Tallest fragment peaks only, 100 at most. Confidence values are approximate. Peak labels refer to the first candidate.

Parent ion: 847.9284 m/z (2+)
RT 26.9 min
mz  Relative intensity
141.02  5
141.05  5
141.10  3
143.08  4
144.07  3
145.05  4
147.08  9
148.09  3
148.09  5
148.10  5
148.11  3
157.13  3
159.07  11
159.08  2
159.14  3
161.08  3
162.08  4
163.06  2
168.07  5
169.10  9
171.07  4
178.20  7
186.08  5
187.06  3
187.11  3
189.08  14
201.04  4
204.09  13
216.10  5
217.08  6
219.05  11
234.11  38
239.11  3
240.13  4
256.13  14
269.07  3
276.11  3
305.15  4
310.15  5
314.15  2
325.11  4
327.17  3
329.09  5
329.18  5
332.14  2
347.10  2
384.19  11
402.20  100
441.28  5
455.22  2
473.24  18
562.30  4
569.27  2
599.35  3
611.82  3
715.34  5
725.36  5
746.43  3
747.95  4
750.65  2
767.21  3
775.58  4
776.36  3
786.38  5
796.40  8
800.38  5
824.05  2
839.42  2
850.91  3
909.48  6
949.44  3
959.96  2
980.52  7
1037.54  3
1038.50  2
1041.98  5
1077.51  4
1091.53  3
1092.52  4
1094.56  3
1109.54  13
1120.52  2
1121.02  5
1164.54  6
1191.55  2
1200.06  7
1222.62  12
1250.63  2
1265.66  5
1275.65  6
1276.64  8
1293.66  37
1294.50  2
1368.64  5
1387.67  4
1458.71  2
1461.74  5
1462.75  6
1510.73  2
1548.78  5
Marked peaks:
147.08,y1 +Q
234.11,y2 +S
305.15,y3 +A
402.20,y4 +P
473.24,y5 +A
715.34,y8 +GGQ
786.38,y9 +A
949.44,y10 +Y
1510.73,y15
441.28,b4
599.35,b6 +GT
746.43,b7 +F
909.48,b8 +Y
980.52,b9 +A
1037.54,b10 +G
1094.56,b11 +G
1222.62,b12 +Q
611.82,b12^2+
1293.66,b13 +A
1461.74,b15 +PA
1548.78,b16 +S
216.10,y2-18
217.08,y2-17
384.19,y4-18
455.22,y5-18
1275.65,b13-18
1276.64,b13-17
157.13,a2
1265.66,a13
839.42,prec-17^2+
141.10,AP-28 internal
159.08,GT internal
169.10,AP internal
240.13,APA internal
256.13,PAS internal
314.15,AGGQ internal
327.17,APAS internal
1462.75,b15 isotope
Potential peptides:
- AIKQGTFYAGGQAPASQ [very high]
Error: -0.1 ppm | Intensity explained: 57% | Bonds covered: 13 of 16 | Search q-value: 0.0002 | Taxon: Physcomitrium patens | Residues whose order the peaks leave open: A1-I2, K3-Q4, G5-T6

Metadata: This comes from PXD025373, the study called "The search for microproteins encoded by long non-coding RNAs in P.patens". Sample origin: Physcomitrium patens. Endogenous peptide extraction as described previously; LC-MS/MS on a Q Exactive HF. Recorded for this sample: material: gametophore; extract: endogenous peptides. The samples were not digested with a protease. Instrument: Q Exactive HF (fragmentation by HCD).